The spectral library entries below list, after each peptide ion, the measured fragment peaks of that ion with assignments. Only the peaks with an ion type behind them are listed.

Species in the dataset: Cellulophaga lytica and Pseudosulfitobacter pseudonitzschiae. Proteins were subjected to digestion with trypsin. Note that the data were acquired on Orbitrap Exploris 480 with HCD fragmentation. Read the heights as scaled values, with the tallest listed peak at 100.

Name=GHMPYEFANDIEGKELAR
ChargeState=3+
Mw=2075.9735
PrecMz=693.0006
| MZ | Height % | annotation |
| :--- | :--- | :--- |
| 120.0808 | 8 | immonium F |
| 167.0928 | 12 | a2 |
| 175.1194 | 5 | y1 |
| 195.0878 | 100 | b2 |
| 233.1286 | 11 | int PY-CO |
| 261.1235 | 10 | int PY |
| 308.1178 | 10 | b3-H2O |
| 326.1283 | 55 | b3 |
| 337.2041 | 4 | y6++ |
| 359.2413 | 5 | y3 |
| 390.1664 | 18 | int PYE |
| 392.7185 | 4 | y7-H2O++ |
| 458.2678 | 6 | y8++ |
| 488.2830 | 11 | y4 |
| 537.2360 | 7 | int PYEF |
| 572.8023 | 4 | y10++ |
| 673.4009 | 27 | y6 |
| 681.8521 | 9 | y12++ |
| 715.2861 | 8 | b6 |
| 746.3754 | 10 | y13++ |
| 802.4443 | 32 | y7 |
| 827.9073 | 10 | y14++ |
| 862.3565 | 6 | b7 |
| 867.9255 | 8 | y15-NH3++ |
| 876.4357 | 71 | y15++ |
| 915.5314 | 15 | y8 |
| 941.9551 | 23 | y16++ |
| 1030.5552 | 10 | y9 |
| 1144.5996 | 18 | y10 |
| 1162.4628 | 8 | b10 |
| 1215.6335 | 17 | y11 |
| 1362.7021 | 12 | y12 |
| 1491.7446 | 6 | y13 |
How sure: firm